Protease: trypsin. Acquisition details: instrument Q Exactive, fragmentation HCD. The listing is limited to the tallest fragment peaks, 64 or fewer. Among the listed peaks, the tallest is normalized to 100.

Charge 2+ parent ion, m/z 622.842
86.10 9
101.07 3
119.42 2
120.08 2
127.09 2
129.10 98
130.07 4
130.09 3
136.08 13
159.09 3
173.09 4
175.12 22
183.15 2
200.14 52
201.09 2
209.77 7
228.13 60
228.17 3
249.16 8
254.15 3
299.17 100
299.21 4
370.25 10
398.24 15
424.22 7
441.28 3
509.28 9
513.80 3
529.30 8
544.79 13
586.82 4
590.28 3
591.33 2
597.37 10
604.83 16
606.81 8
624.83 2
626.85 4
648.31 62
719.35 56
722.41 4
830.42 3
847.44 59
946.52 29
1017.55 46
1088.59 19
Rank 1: (cam)-VAAVKAPGFGDR
Certainty: 80%
Precursor neutral mass: 1243.669 Da
Annotated peaks:
* 175.12 = y1
* 648.31 = y6
* 719.35 = y7
* 847.44 = y8
* 424.22 = y8 2+
* 946.52 = y9
* 1017.55 = y10
* 509.28 = y10 2+
* 1088.59 = y11
* 544.79 = y11 2+
* 228.13 = b2
* 299.17 = b3
* 398.24 = b4
* 597.37 = b6
* 830.42 = y8-NH3
* 129.10 = a1
* 200.14 = a2
* 370.25 = a4
* 228.17 = VK internal
* 299.21 = AVK internal
* 120.08 = F immonium